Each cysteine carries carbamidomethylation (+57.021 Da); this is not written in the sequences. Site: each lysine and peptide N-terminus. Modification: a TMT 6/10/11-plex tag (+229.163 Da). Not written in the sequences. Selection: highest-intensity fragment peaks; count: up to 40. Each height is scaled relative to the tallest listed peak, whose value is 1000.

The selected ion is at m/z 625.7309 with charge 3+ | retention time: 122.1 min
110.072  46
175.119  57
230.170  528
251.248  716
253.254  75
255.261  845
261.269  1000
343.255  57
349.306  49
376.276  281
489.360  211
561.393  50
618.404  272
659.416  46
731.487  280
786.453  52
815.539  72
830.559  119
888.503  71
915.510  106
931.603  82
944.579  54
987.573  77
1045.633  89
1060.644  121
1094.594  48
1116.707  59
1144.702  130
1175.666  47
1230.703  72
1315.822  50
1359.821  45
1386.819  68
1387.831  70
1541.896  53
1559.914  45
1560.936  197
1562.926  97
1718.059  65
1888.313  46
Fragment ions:
- y1, 376.276
- y2, 489.360
- y3, 618.404
- y4, 731.487
- y5, 830.559
- y6, 931.603
- y7, 1060.644
- y8, 1175.666
- b1, 343.255
- b3, 815.539
- b4, 944.579
- b5, 1045.633
- b6, 1144.702
- b8, 1386.819
- a6, 1116.707
- intact tag, 230.170
- b8 isotope, 1387.831
First choice: LKDETVIEIK [0.99]
Modified residues: only the fixed ones
Elemental formula: C77[13C]12H154N15[15N]3O24
Monoisotopic mass: 1874.1697 Da
Cleavages seen: 9 of 9
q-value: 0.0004
Protein match: Uncharacterized protein (MGAL_10B005616, A0A8B6ED36)
Location: 102-111
Taxon: Mytilus galloprovincialis
Observed mass: 1874.171 Da

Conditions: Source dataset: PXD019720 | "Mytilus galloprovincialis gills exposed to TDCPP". The origin of the sample is Mytilus galloprovincialis. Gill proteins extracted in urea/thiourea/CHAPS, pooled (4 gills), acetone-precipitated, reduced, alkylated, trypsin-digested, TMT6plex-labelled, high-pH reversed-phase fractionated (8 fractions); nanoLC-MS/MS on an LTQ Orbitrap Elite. The sample: run type: fraction series; material: gills; mixed conditions: control, solvent control (acetone) and TDCPP 10 µg/L at 7 and 28 days; extract: high pH reversed-phase peptide fraction; fraction: fraction 5. Proteolysis was carried out with trypsin. Analysis was carried out on LTQ Orbitrap Elite.